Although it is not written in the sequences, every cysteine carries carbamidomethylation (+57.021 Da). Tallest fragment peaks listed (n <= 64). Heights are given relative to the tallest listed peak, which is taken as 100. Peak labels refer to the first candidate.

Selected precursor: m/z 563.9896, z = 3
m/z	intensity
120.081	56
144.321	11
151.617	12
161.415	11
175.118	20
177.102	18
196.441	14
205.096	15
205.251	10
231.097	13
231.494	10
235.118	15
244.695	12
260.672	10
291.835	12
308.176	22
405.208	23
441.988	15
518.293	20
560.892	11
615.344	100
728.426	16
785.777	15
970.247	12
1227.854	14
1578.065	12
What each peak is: 175.12 y(1) +R; 405.21 y(3) +TE; 518.29 y(4) +I; 615.34 y(5) +P; 308.18 y(5)(2+); 728.43 y(6) +L; 231.10 b(2) +TE; 235.12 internal PH
Hits:
  TEPHTGLLLLPITER [90%]
Formula: C76H128N20O23; Intensity explained: 46%; Taxon: Sparus aurata; Observed mass: 1688.947 Da

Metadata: Organism of origin: Sparus aurata. The sample: material: skin mucus; treatment: hypoxia. Protease for the digest: trypsin. MS used: Q Exactive.